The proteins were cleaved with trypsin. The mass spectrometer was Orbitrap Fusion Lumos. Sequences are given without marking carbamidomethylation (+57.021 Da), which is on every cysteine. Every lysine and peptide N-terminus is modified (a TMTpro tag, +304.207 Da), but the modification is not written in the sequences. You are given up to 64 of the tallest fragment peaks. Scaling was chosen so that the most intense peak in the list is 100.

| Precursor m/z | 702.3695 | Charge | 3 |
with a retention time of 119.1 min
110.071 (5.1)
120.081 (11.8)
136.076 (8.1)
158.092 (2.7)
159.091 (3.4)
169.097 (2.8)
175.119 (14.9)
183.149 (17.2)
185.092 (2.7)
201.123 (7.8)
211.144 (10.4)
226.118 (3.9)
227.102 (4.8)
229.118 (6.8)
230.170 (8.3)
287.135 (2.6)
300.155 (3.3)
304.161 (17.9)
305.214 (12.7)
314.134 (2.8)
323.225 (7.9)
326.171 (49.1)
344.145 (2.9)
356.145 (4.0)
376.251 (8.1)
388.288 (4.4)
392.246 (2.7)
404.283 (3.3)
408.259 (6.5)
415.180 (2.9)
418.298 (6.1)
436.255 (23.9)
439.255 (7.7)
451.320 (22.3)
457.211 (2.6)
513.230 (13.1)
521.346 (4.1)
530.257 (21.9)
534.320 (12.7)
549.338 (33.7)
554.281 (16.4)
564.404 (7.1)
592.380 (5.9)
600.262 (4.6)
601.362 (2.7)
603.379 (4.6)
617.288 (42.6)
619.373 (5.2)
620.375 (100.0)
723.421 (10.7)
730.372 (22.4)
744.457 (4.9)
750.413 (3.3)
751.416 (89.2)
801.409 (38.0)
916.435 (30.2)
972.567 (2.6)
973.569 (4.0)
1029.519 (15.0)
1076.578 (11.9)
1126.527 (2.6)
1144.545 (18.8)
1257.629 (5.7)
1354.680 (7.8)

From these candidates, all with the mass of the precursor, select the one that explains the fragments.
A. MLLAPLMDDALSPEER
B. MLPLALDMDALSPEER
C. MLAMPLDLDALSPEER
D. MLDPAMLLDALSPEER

C.

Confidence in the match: 0.99
Fragment annotation: 158.092 y1-17; 175.119 y1; 183.149 internal PL-28; 185.092 internal SP; 201.123 internal LS; 211.144 internal PL; 227.102 internal PE; 229.118 internal LD; 287.135 y2-17; 300.155 internal LDA; 304.161 y2; 305.214 whole tag; 314.134 internal SPE; 326.171 internal PLD; 344.145 internal DLD; 356.145 internal PEE; 408.259 a1; 415.180 internal DLDA; 436.255 b1; 439.255 internal PLDL; 457.211 internal MPLD; 513.230 y4-17; 521.346 a2; 530.257 y4; 549.338 b2; 554.281 internal PLDLD; 592.380 a3; 600.262 y5-17; 617.288 y5; 620.375 b3; 723.421 a4; 730.372 y6; 751.416 b4; 801.409 y7; 916.435 y8; 1029.519 y9; 1076.578 b7; 1126.527 y10-18; 1144.545 y10; 1257.629 y11; 1354.680 y12